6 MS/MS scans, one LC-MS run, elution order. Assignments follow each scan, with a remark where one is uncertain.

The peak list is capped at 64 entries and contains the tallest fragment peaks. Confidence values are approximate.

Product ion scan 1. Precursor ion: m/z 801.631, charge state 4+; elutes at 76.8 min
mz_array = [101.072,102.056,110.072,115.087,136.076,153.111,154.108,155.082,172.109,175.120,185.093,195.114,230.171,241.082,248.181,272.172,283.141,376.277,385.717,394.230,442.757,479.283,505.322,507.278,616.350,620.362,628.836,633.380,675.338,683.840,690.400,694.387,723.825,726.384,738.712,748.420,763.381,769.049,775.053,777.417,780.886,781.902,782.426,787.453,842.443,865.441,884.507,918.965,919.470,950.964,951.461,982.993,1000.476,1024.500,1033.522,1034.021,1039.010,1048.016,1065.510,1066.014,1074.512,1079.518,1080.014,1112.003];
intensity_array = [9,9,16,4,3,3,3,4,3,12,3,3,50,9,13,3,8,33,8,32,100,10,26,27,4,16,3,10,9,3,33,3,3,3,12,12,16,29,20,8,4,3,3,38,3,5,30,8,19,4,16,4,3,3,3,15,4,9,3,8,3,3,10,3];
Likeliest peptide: (tmt)-GGYLQGNM(ox)SGRLPS(ph)M(ox)GDQEPPGQEK(tmt)
Conf.: 45%
Other possibilities: (tmt)-GGYLQGNM(ox)S(ph)GRLPSM(ox)GDQEPPGQEK(tmt) (prob. 45%)
Too few site-determining ions to place the modification firmly.
Explained peaks, taking the likeliest candidate:
imm. Q	101.072
imm. E	102.056
imm. Y	136.076
int. PG	155.082
int. PP	195.114
intact tag	230.171
int. PGQ	283.141
y1	376.277
y5-NH3++	385.717
y5++	394.230
y6++	442.757
a3	479.283
y2	505.322
b3	507.278
y3-NH3	616.350
b4	620.362
y3	633.380
b11++	683.840
y4	690.400
b5	748.420
y5	787.453
y6	884.507

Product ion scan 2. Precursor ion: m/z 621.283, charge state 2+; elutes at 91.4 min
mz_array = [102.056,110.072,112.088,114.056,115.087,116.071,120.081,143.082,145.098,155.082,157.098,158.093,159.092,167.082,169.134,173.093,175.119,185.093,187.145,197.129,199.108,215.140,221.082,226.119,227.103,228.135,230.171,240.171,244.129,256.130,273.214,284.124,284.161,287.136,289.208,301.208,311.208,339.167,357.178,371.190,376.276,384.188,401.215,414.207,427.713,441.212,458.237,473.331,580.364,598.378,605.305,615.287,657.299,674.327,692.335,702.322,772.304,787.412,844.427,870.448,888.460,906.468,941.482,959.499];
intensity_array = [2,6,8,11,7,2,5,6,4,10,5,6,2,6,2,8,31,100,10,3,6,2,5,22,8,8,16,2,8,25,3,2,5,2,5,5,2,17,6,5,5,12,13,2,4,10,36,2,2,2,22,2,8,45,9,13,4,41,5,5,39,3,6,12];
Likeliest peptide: (ac)-AAATLS(ph)FGPER
Conf.: 99%
Monoisotopic mass: 1240.5489 Da
Order not fixed by the main ion series: P9-E10
Explained peaks:
imm. E	102.056
imm. R-NH3	112.088
b1	114.056
int. AA-CO	115.087
imm. F	120.081
int. AA	143.082
int. AT-CO	145.098
int. GP	155.082
a2	157.098
y1-NH3	158.093
b2-H2O	167.082
int. AT	173.093
y1	175.119
b2	185.093
int. TL-CO	187.145
int. TL-H2O	197.129
int. PE-CO	199.108
int. TL	215.140
int. AAT-H2O	226.119
int. PE	227.103
a3	228.135
int. AAT	244.129
b3	256.130
int. GPE	284.124
y2-NH3	287.136
b4-H2O	339.167
b4	357.178
y3-NH3	384.188
y3	401.215
y4-NH3	441.212
y4	458.237
y5	605.305
y6-H3PO4	674.327
y6	772.304
y7-H3PO4	787.412
y8-H3PO4	888.460
y9-H3PO4	959.499

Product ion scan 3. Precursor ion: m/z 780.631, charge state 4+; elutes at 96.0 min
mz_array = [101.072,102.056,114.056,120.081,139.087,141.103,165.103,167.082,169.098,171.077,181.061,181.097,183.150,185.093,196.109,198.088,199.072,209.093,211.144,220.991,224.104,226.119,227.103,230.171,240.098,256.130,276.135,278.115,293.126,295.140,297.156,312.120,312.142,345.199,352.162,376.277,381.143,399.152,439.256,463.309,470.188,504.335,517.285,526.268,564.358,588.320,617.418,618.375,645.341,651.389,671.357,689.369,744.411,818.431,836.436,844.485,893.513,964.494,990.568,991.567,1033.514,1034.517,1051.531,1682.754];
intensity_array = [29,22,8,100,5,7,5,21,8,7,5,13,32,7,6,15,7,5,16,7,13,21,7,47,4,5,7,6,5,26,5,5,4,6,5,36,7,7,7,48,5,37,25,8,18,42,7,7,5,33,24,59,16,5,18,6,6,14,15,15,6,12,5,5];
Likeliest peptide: (tmt)-DTAATFQSVDGS(ph)PQAEQSPLESTSK(tmt)
Conf.: 60%
Other possibilities: (tmt)-DTAATFQSVDGSPQAEQS(ph)PLESTSK(tmt) (prob. 40%)
Too few site-determining ions to place the modification firmly.
Explained peaks, taking the likeliest candidate:
imm. Q	101.072
imm. E	102.056
imm. F	120.081
int. SP-H2O	167.082
int. PL-CO	183.150
int. SP	185.093
int. PL	211.144
int. PQ	226.119
intact tag	230.171
int. FQ	276.135
int. PQA	297.156
b1	345.199
y1	376.277
y2	463.309
b3	517.285
y3	564.358
b4	588.320
y4	651.389
b5-H2O	671.357
b5	689.369
b6-H2O	818.431
b6	836.436
y6	893.513
b7	964.494
y7	990.568
y7 isotope	991.567
b8-H2O	1033.514
b8	1051.531

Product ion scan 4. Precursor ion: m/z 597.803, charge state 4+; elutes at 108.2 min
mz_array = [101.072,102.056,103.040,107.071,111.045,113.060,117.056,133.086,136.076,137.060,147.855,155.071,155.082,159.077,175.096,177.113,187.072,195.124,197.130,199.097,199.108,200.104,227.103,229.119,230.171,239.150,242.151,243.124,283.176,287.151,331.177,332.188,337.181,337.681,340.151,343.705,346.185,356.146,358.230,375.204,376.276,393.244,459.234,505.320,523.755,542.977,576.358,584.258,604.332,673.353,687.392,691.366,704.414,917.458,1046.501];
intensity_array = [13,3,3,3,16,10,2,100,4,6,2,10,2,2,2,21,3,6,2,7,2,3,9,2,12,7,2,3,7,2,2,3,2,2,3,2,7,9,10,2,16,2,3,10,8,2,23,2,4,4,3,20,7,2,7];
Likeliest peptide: (tmt)-QYTS(ph)PEEIDAQLQAEK(tmt)
Conf.: 65%
Other possibilities: (tmt)-QYT(ph)SPEEIDAQLQAEK(tmt) (prob. 35%)
Too few site-determining ions to place the modification firmly.
Explained peaks, taking the likeliest candidate:
imm. Q	101.072
imm. E	102.056
imm. Y	136.076
intact tag	230.171
y4-H2O++	343.705
int. PEE	356.146
b1	358.230
y1	376.276
y2	505.320
y3	576.358
int. PEEID	584.258
b3-H2O	604.332
y4-NH3	687.392
b4-H3PO4	691.366
y4	704.414
b6-H3PO4	917.458
b7-H3PO4	1046.501

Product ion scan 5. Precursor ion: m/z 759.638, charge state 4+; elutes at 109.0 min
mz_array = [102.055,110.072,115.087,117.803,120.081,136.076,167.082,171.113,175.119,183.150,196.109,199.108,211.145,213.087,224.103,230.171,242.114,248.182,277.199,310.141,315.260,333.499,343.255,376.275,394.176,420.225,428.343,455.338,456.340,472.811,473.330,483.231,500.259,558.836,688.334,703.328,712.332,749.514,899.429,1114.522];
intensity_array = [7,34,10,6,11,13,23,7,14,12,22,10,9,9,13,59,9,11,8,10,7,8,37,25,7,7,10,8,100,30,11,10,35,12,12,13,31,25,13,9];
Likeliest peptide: (tmt)-LIPPVGS(ph)PGSSTPLPPDGTGPNSTPNNR
Conf.: 85%
Monoisotopic mass: 3034.4964 Da
Order not fixed by the main ion series: P3-V5, G6-L14, P15-D17, G18-G20, P21-N22, S23-T24, P25-N27
Explained peaks:
int. TP-CO	171.113
y1	175.119
int. IP-CO	183.150
int. TP	199.108
int. IP	211.145
int. PD	213.087
int. PGS-H2O	224.103
intact tag	230.171
int. PGS	242.114
int. PPD	310.141
a1	315.260
b1	343.255
a2	428.343
b2	456.340
y4-NH3	483.231
y4	500.259
y6	688.334
y14-H2O++	703.328
y14++	712.332
b5	749.514
y8	899.429
y11	1114.522

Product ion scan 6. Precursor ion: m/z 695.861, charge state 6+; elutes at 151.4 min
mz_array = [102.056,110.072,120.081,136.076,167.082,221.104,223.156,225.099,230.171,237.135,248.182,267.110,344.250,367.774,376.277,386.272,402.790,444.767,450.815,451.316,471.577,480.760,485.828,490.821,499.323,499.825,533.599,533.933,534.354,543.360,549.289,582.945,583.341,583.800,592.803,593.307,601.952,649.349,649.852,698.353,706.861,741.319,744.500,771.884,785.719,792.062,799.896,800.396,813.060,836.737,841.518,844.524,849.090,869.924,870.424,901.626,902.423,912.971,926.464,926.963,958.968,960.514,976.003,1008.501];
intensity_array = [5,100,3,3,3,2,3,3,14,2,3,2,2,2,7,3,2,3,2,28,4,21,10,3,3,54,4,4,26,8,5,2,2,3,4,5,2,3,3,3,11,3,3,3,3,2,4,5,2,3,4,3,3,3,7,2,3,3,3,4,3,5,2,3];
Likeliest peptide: (tmt)-RPFTNDHSLDEGM(ox)GLVHSNTATEHIPS(ph)PAK(tmt)K(tmt)
Conf.: 85%
Monoisotopic mass: 4169.0974 Da
Order not fixed by the main ion series: P2-D6, E11-G12, M13-I25, P26-S27, A29-K30
Explained peaks:
imm. E	102.056
imm. H	110.072
imm. F	120.081
int. HS	225.099
intact tag	230.171
int. VH	237.135
int. EH	267.110
y1	376.277
b1	386.272
y3++	402.790
y4++	451.316
b10+++	471.577
b6++	480.760
y5-H3PO4++	485.828
b12+++	533.599
b12+++ isotope	533.933
y6-H3PO4++	534.354
b7++	549.289
y6++	583.341
b8-H2O++	583.800
b8++	592.803
b8++ isotope	593.307
b9++	649.349
b9++ isotope	649.852
b10-NH3++	698.353
b10++	706.861
b12++	799.896
b12++ isotope	800.396
y4	901.626
b6	960.514

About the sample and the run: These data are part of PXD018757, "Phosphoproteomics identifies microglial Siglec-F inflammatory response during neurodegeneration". Derived from Mus musculus. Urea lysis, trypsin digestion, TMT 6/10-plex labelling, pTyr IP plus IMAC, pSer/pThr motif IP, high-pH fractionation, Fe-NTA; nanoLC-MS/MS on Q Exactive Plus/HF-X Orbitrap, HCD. Experimental condition: method: TMT labelled, phosphopeptide enrichment, LC-MS/MS. The digesting enzyme was trypsin. Ion dissociation was performed by HCD.